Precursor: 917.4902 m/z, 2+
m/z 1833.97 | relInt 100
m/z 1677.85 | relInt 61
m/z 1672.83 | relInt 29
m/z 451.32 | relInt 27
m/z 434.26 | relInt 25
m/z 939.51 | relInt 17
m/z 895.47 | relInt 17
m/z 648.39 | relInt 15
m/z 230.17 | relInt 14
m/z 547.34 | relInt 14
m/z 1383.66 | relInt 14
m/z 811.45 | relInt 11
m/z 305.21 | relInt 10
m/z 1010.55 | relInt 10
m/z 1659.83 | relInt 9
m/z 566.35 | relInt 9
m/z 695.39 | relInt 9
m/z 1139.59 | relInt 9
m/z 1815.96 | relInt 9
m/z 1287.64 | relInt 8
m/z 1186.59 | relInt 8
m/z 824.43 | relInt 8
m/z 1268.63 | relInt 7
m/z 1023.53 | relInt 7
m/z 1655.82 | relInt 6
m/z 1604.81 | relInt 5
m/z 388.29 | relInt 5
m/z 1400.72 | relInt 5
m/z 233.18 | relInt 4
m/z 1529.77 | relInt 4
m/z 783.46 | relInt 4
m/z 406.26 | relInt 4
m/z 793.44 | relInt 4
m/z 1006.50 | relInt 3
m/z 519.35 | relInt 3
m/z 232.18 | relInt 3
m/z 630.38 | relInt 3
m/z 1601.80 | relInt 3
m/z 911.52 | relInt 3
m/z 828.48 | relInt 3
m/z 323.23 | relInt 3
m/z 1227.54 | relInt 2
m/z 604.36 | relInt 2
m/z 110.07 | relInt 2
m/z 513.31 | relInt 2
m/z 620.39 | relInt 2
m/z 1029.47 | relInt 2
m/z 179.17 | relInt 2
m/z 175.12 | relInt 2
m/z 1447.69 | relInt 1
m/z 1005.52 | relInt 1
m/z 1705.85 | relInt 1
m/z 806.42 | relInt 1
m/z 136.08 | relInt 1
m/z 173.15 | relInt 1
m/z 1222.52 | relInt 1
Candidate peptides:
* (tmtpro)-ELTYQAEEDK(tmtpro) (prob. 99%)
PTMs: a TMTpro tag on the N-terminus and a TMTpro tag on K10 | Formula: C68[13C]14H130N14[15N]4O28 | Bond coverage: 9 of 9 | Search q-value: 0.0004 | Precursor neutral mass: 1832.966 Da | Order not fixed by the main ion series: none
Matched peaks:
m/z 136.08: imm(Y)
m/z 305.21: cleaved tag
m/z 406.26: a1
m/z 434.26: b1
m/z 451.32: y1
m/z 519.35: a2
m/z 547.34: b2
m/z 566.35: y2
m/z 620.39: a3
m/z 630.38: b3-H2O
m/z 648.39: b3
m/z 695.39: y3
m/z 783.46: a4
m/z 793.44: b4-H2O
m/z 806.42: y4-H2O
m/z 811.45: b4
m/z 824.43: y4
m/z 895.47: y5
m/z 911.52: a5
m/z 939.51: b5
m/z 1005.52: y6-H2O
m/z 1006.50: y6-NH3
m/z 1010.55: b6
m/z 1023.53: y6
m/z 1139.59: b7
m/z 1186.59: y7
m/z 1268.63: b8
m/z 1287.64: y8
m/z 1383.66: b9
m/z 1400.72: y9
m/z 1833.97: precursor

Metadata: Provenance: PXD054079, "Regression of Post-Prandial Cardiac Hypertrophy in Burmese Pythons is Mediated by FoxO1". Species: Python bivittatus. Experimental condition: material: heart ventricle tissue; mixed: pooled feeding timepoints (TMT multiplex). Digestion of the proteins employed trypsin. What were the spectra measured on? Q Exactive HF-X. The software merged each recognised isotope cluster into one peak at charge 1.